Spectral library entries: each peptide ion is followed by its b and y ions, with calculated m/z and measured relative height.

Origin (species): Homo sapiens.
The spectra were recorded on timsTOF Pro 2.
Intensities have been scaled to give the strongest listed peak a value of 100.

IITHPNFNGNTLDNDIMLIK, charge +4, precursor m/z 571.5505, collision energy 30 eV
260.20	35	y_2
373.28	17	y_3
412.23	21	b_7 2+
465.28	43	b_4
469.25	41	b_8 2+
497.76	29	b_9 2+
504.32	46	y_4
554.78	31	b_10 2+
562.33	48	b_5
588.32	27	y_10 2+
605.30	38	b_11 2+
617.41	27	y_5
661.85	34	b_12 2+
676.38	26	b_6
732.43	27	y_6
776.38	27	b_14 2+
823.45	37	b_7
846.48	32	y_7
890.44	18	b_16 2+
937.49	20	b_8
961.50	100	y_8
978.49	11	y_17 2+
994.51	45	b_9
1074.59	34	y_9
1108.55	32	b_10
1209.60	24	b_11

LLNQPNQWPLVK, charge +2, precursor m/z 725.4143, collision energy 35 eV
341.22	60	b_3
456.32	100	y_4
469.28	94	b_4
642.40	54	y_5
770.46	33	y_6
884.50	50	y_7
981.55	77	y_8
994.51	44	b_8
1109.61	79	y_9
1204.65	68	b_10
1223.65	30	y_10

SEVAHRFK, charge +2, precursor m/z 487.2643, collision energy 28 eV
294.18	41	y_2
316.15	54	b_3
450.28	23	y_3
587.34	41	y_4
658.38	100	y_5
680.35	17	b_6
757.45	57	y_6
827.42	15	b_7
886.49	12	y_7

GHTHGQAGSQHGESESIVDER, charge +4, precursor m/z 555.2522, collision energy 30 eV
259.63	41	y_4 2+
296.14	32	b_3
304.16	100	y_2
417.19	54	b_9 2+
419.19	47	y_3
481.22	14	b_10 2+
490.22	27	b_5
518.26	43	y_4
549.74	34	b_11 2+
578.26	31	b_12 2+
618.27	16	b_6
629.29	29	y_11 2+
631.34	25	y_5
642.78	24	b_13 2+
686.29	32	b_14 2+
689.31	58	b_7
693.32	6	y_12 2+
718.37	23	y_6
746.33	20	b_8
750.81	32	b_15 2+
794.33	35	b_16 2+
833.36	25	b_9
847.42	19	y_7
893.40	4	y_17 2+
934.45	9	y_8
961.42	60	b_10
1022.44	21	b_20 2+
1120.51	22	y_10
1257.57	4	y_11

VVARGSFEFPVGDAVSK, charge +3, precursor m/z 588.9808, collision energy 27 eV
234.14	25	y_2
333.21	8	y_3
386.71	20	y_8 2+
404.25	26	y_4
423.73	32	b_8 2+
426.28	15	b_4
460.25	19	y_9 2+
497.26	21	b_9 2+
519.28	7	y_5
545.79	26	b_10 2+
570.34	14	b_6
576.30	44	y_6
675.37	47	y_7
717.40	4	b_7
748.38	15	y_14 2+
772.42	100	y_8
783.90	24	y_15 2+
833.43	30	y_16 2+
846.45	64	b_8
919.49	23	y_9
993.52	35	b_9